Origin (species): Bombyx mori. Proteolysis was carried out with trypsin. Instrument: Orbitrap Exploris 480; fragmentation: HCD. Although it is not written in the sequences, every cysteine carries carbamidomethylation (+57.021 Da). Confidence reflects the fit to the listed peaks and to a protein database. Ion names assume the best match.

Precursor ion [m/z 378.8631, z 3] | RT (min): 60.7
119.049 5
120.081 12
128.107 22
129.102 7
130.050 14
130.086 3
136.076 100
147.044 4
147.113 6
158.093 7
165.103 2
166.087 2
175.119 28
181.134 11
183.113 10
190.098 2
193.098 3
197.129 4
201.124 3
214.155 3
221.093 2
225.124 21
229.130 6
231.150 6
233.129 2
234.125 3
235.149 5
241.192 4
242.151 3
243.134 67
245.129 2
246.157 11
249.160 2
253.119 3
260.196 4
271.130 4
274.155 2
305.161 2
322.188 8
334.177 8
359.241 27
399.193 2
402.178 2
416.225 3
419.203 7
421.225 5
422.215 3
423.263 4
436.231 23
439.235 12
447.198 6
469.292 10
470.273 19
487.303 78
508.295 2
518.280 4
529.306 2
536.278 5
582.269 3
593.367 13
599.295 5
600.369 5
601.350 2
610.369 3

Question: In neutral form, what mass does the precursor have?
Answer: 1133.567 Da; that is (m/z − 1.00728) times 3.

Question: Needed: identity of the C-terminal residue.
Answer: Arginine, i.e. R.

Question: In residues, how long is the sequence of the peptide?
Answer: The peptide is 8 residues long.

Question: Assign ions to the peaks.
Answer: {"immonium Y": 136.08, "y1": 175.12, "y3": 436.23, "b3": 439.24, "immonium F": 120.08, "y2": 322.19, "y3-17": 419.20, "y1-17": 158.09, "y4": 599.30, "b3-18": 421.23, "b4-18": 518.28, "y6^2+": 422.22, "y4-17": 582.27, "y2-17": 305.16, "b2-18": 274.16}

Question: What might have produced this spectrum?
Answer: KYFPYNFR, probability 99%

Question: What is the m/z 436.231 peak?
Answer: The identity of the m/z 436.231 peak is y3: the last 3 residues (NFR), charge 1+.

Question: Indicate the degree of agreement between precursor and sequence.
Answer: Calc. m/z 378.8625, error +1.5 ppm.

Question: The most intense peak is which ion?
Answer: For m/z 136.076, the assignment is immonium Y: the immonium ion of tyrosine.